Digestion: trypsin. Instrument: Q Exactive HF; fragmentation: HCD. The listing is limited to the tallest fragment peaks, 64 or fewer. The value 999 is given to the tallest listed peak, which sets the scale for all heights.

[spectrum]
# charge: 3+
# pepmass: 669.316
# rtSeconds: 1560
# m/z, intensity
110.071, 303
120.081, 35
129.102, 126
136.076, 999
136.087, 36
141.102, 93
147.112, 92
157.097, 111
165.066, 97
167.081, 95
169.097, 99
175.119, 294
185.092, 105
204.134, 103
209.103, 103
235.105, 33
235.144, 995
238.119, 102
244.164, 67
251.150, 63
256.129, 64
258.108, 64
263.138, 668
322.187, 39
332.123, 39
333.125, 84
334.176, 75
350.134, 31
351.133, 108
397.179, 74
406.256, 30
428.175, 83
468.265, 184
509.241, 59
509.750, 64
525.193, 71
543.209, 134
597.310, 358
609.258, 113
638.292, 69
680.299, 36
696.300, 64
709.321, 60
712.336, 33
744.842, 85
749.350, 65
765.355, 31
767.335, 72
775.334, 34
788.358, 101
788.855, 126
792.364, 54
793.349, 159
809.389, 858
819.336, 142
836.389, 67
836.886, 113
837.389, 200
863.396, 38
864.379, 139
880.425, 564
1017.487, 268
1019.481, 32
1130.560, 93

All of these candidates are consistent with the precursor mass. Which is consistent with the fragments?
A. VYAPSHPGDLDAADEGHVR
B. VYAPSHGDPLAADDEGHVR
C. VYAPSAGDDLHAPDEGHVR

Chosen: C (VYAPSAGDDLHAPDEGHVR).

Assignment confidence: 0.99
Annotation:
Y immonium	136.08
a2	235.14
y7	809.39
b2	263.14
y8	880.43
y5	597.31
H immonium	110.07
y1	175.12
y9	1017.49
y16(2+) isotope	837.39
y4	468.27
y15(2+) isotope	788.86
y16(2+)	836.89
int(PS-CO)	157.10
int(PS)	185.09
int(HA)	209.10
int(APS-H2O)	238.12
y15(2+)	788.36
int(AP)	169.10
int(PS-H2O)	167.08
int(AP-CO)	141.10
y10	1130.56
y14(2+)	744.84
int(PSAGD)	428.18
b3	334.18
int(APS)	256.13
int(LH)	251.15
y13(2+)	709.32
y9(2+)	509.24
y7-NH3	792.36
int(LHA)	322.19
y8-NH3	863.40
int(YA)	235.11
y6	712.34